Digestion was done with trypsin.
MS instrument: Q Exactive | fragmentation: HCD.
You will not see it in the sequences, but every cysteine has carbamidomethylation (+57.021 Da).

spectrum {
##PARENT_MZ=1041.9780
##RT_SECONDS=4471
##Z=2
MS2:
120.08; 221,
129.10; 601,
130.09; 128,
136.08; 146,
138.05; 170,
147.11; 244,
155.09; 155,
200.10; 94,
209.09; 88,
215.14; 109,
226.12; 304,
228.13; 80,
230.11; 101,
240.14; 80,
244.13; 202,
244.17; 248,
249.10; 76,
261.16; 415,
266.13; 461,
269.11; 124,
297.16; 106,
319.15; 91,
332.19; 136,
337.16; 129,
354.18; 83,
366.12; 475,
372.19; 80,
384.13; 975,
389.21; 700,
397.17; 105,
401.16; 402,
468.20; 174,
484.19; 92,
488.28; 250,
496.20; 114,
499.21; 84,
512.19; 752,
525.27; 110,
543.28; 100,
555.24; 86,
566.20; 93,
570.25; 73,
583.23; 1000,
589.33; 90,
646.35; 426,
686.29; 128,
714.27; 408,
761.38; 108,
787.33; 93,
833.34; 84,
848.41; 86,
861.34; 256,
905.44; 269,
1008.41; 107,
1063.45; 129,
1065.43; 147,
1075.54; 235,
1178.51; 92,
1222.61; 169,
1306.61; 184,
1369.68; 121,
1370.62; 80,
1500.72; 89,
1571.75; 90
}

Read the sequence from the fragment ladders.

The precursor has m/z 1041.9780 and charge 2+, which gives a neutral mass of 2081.941 Da.

Reading from the C-terminal end, the y series starts at water plus a proton (19.018):
y1 147.11: +128.09 = K
y2 261.16: +114.05 = N
y3 332.19: +71.03 = A
y4 389.21: +57.02 = G
y5 488.28: +99.07 = V
y6 589.33: +101.05 = T
y7 646.35: +57.02 = G
y8 761.38: +115.03 = D
y9 848.41: +87.03 = S
y10 905.44: +57.03 = G
y12 1075.54: +170.10 = possibly A + V, or G + L/I
y13 1222.61: +147.07 = F
y14 1369.68: +147.07 = F
y15 1500.72: +131.04 = M
y16 1571.75: +71.03 = A
What remains between the final y ion and the whole peptide (MH+)? 511.20 = an unread stretch

The b-ion series, read from the N-terminus, with a start of 1.007 (one proton):
b? 384.13: +383.12 = an unread stretch
b? 512.19: +128.06 = Q
b? 583.23: +71.04 = A
b? 714.27: +131.04 = M
b? 861.34: +147.07 = F
b? 1008.41: +147.07 = F
b? 1065.43: +57.02 = G
b? 1178.51: +113.08 = L/I

Sequence with mass gaps: [383.12 Da]QAMFFGLGSDGTVGANK. Mass does not tell L from I, so L stands for either.

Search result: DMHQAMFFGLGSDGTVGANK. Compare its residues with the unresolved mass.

DMH weighs 383.126, for the gap of 383.12.
Total: 2081.930 Da calculated, 2081.941 Da from the precursor.

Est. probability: 99%
Peaks accounted for: b5 583.23 | b3 384.13 | b4 512.19 | y4 389.21 | y1-H2O 129.10 | b3-H2O 366.12 | internal-HQ 266.13 | y7 646.35 | y2 261.16 | b6 714.27 | y10 905.44 | b7 861.34 | y5 488.28 | y1 147.11 | y12 1075.54 | imm(F) 120.08 | y2-NH3 244.13 | internal-MHQA 468.20 | y13 1222.61 | b9 1065.43 | y3 332.19 | internal-HQA 337.16 | y1-NH3 130.09 | internal-MH 269.11 | y14 1369.68 | y8 761.38 | b8 1008.41 | internal-MHQ 397.17 | internal-QA 200.10 | b5-NH3 566.20 | b10 1178.51 | a4 484.19 | y16 1571.75 | y6 589.33 | y15 1500.72 | y9 848.41 | a5 555.24 | a7 833.34 | y4-NH3 372.19 | internal-GLG 228.13